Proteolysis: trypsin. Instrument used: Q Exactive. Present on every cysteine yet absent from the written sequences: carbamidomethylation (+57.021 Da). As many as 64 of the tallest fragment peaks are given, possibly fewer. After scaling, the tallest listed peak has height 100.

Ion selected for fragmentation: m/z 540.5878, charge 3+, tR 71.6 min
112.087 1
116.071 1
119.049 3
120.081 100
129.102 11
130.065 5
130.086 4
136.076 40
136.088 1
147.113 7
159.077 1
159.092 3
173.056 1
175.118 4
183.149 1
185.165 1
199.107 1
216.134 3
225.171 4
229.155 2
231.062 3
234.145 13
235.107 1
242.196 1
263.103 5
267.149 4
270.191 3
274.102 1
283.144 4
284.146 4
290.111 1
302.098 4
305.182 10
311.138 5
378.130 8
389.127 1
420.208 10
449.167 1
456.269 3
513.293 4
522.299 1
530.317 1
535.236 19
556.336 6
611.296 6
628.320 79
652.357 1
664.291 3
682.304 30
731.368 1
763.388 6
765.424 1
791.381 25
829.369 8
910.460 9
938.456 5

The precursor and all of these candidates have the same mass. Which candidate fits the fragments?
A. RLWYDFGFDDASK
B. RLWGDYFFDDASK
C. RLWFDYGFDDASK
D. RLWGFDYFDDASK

B fits best.

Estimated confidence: 99%
Explained peaks: 112.087 = imm R-17 | 120.081 = imm F | 129.102 = y1-18 | 130.086 = y1-17 | 136.076 = imm Y | 147.113 = y1 | 159.077 = int(AS) | 159.092 = imm W | 173.056 = int(GD) | 216.134 = y2-18 | 231.062 = int(DD) | 234.145 = y2 | 235.107 = int(FD-28) | 242.196 = a2 | 263.103 = int(FD) | 270.191 = b2 | 274.102 = int(DAS) | 283.144 = int(YF-28) | 302.098 = int(DDA) | 305.182 = y3 | 311.138 = int(YF) | 378.130 = int(FDD) | 389.127 = int(DDAS) | 420.208 = y4 | 449.167 = int(FDDA) | 456.269 = b3 | 513.293 = b4 | 535.236 = y5 | 611.296 = b5-17 | 628.320 = b5 | 664.291 = y6-18 | 682.304 = y6 | 763.388 = a6 | 791.381 = b6 | 829.369 = y7 | 910.460 = a7 | 938.456 = b7